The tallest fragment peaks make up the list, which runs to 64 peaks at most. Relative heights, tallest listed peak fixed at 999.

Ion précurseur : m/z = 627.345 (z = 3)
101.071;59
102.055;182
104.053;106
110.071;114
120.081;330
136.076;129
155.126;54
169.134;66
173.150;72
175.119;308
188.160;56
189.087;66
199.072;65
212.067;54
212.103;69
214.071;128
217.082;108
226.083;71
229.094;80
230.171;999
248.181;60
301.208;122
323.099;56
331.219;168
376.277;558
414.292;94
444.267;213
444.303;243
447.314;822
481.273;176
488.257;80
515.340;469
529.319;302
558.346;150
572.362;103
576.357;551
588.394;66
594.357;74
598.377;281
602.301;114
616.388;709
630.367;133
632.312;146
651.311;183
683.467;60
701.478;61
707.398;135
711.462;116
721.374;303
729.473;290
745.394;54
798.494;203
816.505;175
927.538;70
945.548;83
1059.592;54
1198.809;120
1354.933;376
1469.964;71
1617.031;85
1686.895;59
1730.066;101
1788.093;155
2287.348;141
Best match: [TMT6plex]-TLATLSENNMEAK[TMT6plex]
Probability: 99%
Lower-ranked matches: n/a
Calculated mass: 1879.0127 Da
Intensity explained: 58%
Bonds covered: 12 of 12
Protein: Large ribosomal subunit protein mL46 (MRPL46, Q9H2W6)
Species: Homo sapiens
Residues whose order the peaks leave open: none
Fragment assignments:
- 102.055: imm E
- 104.053: imm M
- 189.087: int SE-CO
- 199.072: int SE-H2O
- 217.082: int SE
- 229.094: int NN
- 230.171: whole tag
- 331.219: b(1)
- 376.277: y(1)
- 444.303: b(2)
- 447.314: y(2)
- 515.340: b(3)
- 558.346: y(3)-H2O
- 576.357: y(3)
- 588.394: a(4)
- 598.377: b(4)-H2O
- 616.388: b(4)
- 701.478: a(5)
- 707.398: y(4)
- 711.462: b(5)-H2O
- 729.473: b(5)
- 798.494: b(6)-H2O
- 816.505: b(6)
- 927.538: b(7)-H2O
- 945.548: b(7)
- 1059.592: b(8)

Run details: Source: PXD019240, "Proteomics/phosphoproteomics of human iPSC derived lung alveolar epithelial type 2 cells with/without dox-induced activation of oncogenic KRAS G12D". Sampled organism(s): Homo sapiens. Experimental condition: strain: iPSC line with NKX2-1 GFP and SFTPC tdTomato reporters; material: iPSC-derived alveolar epithelial type 2 cells; genotype: doxycycline-inducible KRAS G12D in AAVS1; extract: whole proteome; tmt mix: doxycycline vs vehicle. Peptides were produced with trypsin as the protease. Instrument used: Q Exactive HF-X. Fragment m/z values are singly charged equivalents where a charge could be assigned, and as recorded otherwise.